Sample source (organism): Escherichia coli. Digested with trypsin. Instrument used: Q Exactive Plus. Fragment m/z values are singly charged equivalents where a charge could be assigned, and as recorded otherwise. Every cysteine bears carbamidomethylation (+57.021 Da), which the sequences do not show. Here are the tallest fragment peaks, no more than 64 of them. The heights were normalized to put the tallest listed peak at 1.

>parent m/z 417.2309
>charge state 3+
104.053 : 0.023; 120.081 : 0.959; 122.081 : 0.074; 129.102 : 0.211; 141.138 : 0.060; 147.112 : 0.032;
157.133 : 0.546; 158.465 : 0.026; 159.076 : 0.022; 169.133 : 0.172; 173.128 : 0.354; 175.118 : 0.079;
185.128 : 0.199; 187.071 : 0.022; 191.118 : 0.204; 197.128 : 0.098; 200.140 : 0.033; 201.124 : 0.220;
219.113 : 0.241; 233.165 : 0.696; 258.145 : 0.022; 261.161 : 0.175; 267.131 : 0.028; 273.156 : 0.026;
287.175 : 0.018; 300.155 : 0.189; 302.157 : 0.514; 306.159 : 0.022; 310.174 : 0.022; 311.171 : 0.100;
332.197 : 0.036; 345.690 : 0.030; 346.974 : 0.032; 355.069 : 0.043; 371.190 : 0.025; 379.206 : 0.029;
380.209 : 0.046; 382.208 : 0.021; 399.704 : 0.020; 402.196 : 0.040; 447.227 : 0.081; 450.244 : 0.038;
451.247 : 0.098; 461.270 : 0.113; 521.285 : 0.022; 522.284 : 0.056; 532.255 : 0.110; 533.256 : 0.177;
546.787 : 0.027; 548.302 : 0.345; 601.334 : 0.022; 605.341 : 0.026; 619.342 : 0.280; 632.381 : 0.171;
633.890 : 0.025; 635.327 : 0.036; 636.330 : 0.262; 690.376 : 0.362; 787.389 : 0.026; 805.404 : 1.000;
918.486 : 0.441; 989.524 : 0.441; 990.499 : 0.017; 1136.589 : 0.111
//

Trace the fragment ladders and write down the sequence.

The neutral mass calculated from the precursor m/z 417.2309 and charge 3+ is 1248.671 Da.

Here is the y series, read from the C-terminus and starting from water plus a proton (19.018):
y1 147.112: +128.094 = K
y? 461.270: +314.158 = a gap (could be K + W, in either order)
y? 548.302: +87.032 = S
y? 619.342: +71.040 = A
y? 690.376: +71.034 = A
y? 805.404: +115.028 = D
y? 918.486: +113.082 = L/I
y? 989.524: +71.038 = A
y? 1136.589: +147.065 = F
From: last y ion; to: whole peptide (MH+); difference: 113.09 = L/I

Beginning at a proton (1.007), read the b ions from the N-terminus:
b2 261.161: +260.154 = a gap (could be F + L/I, in either order)
b3 332.197: +71.036 = A

Partial sequence: LFALDAAS[314.158 Da]K. Leu and Ile weigh the same, so both are written L.

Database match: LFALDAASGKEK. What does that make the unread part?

GKE accounts for the 314.158 gap (calc. 314.159).
Total: 1248.671 Da calculated, 1248.671 Da from the precursor.

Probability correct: 0.99
Peak labels: y8 805.404, imm(F) 120.081, a2 233.165, int(AL-CO) 157.133, y9 918.486, y10 989.524, y7 690.376, y5 548.302, y6 619.342, int(FA) 219.113, y1-H2O 129.102, int(FA-CO) 191.118, int(AL) 185.128, int(ALD) 300.155, b2 261.161, y4 461.270, y11 1136.589, int(SGKE) 402.196, b3 332.197, y1 147.112, y7^2 345.690, y8-H2O 787.389, int(SGK) 273.156, int(ALDA) 371.190, int(AS) 159.076, y6-H2O 601.334, y6^2 310.174, int(DA) 187.071, y2-H2O 258.145